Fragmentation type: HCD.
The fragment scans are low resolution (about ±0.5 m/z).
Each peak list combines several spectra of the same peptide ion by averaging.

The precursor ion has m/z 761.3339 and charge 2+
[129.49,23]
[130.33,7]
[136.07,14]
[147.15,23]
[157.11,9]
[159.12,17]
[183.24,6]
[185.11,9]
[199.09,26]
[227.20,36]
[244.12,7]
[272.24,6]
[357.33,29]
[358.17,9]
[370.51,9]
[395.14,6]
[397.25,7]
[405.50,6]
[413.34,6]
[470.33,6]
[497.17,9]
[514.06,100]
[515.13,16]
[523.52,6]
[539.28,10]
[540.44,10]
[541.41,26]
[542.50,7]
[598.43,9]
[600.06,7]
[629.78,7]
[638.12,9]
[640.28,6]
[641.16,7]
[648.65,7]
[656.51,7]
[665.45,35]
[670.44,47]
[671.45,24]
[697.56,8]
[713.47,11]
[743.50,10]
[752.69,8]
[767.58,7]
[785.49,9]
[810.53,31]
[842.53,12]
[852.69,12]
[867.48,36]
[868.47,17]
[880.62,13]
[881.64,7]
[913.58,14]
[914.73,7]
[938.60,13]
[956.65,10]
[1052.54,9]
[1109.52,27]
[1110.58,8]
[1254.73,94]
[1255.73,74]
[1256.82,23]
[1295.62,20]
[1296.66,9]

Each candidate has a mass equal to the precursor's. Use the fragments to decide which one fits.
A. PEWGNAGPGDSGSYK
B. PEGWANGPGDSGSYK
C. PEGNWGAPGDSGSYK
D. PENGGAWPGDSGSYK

A; PEWGNAGPGDSGSYK. Matching b and y ions: 17 for A, 14 for B, 14 for C and 11 for D.

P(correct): 99%
Peak identities:
- 147.15: y1
- 397.25: y3
- 541.41: y5
- 656.51: y6
- 713.47: y7
- 357.33: y7 2+
- 810.53: y8
- 867.48: y9
- 938.60: y10
- 1052.54: y11
- 1109.52: y12
- 1295.62: y13
- 648.65: y13 2+
- 227.20: b2
- 413.34: b3
- 470.33: b4
- 523.52: y5-H2O
- 395.14: b3-H2O
- 199.09: a2
- 752.69: p-H2O 2+
- 136.07: immonium Y
- 159.12: immonium W
- 542.50: y5 isotope
- 868.47: y9 isotope
- 1110.58: y12 isotope
- 1296.66: y13 isotope